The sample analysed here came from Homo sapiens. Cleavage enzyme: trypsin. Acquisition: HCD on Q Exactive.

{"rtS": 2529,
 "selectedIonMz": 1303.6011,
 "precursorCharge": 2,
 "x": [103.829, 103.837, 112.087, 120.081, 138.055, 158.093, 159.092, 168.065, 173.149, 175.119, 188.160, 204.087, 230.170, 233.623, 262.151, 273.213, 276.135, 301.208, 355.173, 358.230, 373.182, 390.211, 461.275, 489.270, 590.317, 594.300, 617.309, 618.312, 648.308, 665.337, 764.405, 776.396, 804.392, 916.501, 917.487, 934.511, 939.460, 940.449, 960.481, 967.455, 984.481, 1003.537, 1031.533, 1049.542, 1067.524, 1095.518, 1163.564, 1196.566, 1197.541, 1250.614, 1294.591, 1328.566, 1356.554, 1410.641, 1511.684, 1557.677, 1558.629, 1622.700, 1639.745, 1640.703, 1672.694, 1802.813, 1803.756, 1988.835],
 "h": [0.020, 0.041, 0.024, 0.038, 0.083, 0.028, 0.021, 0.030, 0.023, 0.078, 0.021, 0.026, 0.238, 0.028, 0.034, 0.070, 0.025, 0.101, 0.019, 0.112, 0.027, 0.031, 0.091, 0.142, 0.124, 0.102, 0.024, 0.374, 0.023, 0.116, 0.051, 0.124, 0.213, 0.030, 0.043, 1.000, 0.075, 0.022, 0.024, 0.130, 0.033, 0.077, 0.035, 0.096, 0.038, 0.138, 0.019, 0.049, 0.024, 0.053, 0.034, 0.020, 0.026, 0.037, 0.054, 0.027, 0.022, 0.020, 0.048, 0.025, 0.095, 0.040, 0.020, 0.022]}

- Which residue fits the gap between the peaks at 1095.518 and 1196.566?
  A difference of 101.048 is observed; it matches threonine (T), residue mass 101.048.

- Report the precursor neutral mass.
  In daltons, 2605.188, from (m/z − 1.00728) × 2.

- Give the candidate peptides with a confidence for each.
  [TMT6plex]-AGMEWYQTC[Carbamidomethyl]SNN[Deamidated]GLVAGFQSR (99%)

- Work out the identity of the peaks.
  112.087 is imm R-NH3 | 120.081 is imm F | 158.093 is y1-NH3 | 159.092 is imm W | 175.119 is y1 | 230.170 is intact tag | 262.151 is y2 | 273.213 is a1 | 276.135 is internal FQ | 301.208 is b1 | 358.230 is b2 | 373.182 is y3-NH3 | 390.211 is y3 | 461.275 is a3 | 489.270 is b3 | 590.317 is a4 | 594.300 is y5 | 618.312 is b4 | 648.308 is y6-NH3 | 665.337 is y6 | 764.405 is y7 | 776.396 is a5 | 804.392 is b5 | 916.501 is y9-H2O | 917.487 is y9-NH3 | 934.511 is y9 | 939.460 is a6 | 967.455 is b6 | 1031.533 is y10-H2O | 1049.542 is y10 | 1067.524 is a7 | 1095.518 is b7 | 1196.566 is b8 | 1250.614 is y12 | 1294.591 is prec-H2O^2 | 1410.641 is y13 | 1511.684 is y14 | 1557.677 is b11 | 1639.745 is y15 | 1672.694 is b12 | 1802.813 is y16

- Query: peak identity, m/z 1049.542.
  The ion y10 accounts for m/z 1049.542: the last 10 residues (NGLVAGFQSR), charge 1+.

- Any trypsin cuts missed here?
  No missed cleavages.

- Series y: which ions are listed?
  y1, y2, y3, y5, y6, y7, y9, y10, y12, y13, y14, y15 and y16.

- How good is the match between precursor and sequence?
  With a calculated m/z of 1303.6019, the error comes to -0.6 ppm.